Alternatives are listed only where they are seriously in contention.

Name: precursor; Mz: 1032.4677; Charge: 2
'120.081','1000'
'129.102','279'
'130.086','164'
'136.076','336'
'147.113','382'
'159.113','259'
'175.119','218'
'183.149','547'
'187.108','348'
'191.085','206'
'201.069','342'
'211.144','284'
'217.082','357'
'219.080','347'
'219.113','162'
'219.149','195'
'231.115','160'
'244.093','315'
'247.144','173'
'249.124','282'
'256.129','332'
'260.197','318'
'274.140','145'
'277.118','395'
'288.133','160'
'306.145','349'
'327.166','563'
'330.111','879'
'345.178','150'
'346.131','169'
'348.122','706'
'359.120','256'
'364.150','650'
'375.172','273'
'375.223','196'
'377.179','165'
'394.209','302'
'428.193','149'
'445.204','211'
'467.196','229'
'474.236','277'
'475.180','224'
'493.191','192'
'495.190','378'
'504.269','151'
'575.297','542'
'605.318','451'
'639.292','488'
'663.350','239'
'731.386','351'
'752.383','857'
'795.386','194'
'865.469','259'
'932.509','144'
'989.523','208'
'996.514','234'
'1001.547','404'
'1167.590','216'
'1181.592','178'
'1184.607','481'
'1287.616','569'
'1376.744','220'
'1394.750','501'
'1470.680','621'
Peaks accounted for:
147.113: y1 +K
260.197: y2 +L
375.223: y3 +D
504.269: y4 +E
605.318: y5 +T
752.383: y6 +F
865.469: y7 +I
996.514: y8 +M
1181.592: y10 +NA
1470.680: y13 +SSD
219.080: b2 +MS
348.122: b3 +E
495.190: b4 +F
129.102: y1-H2O
130.086: y1-NH3
201.069: b2-H2O
330.111: b3-H2O
191.085: a2
467.196: a4
256.129: VSS-H2O internal
274.140: VSS internal
364.150: SEF internal
493.191: FTED internal
120.081: Imm-F
Sequence: MSEFVSSDNAMIFTEDLK
P(correct): 99%
Modified residues: none; Molecular formula: C89H138N20O32S2; Calculated mass: 2062.9227 Da; Order not shown by the fragments: M1-S2, S6-D8, N9-A10

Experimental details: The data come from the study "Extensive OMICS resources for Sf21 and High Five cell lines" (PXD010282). Organisms in this study: Spodoptera frugiperda and Trichoplusia ni. Recorded for this sample: strain: Sf21; material: cells; extract: tryptic peptides, high pH reversed-phase prefractionated; method: MaxQuant Andromeda peak list, HCD FTMS. For digestion, trypsin was used. The peak lists were processed by MaxQuant, which moves fragments of known charge to their 1+ m/z.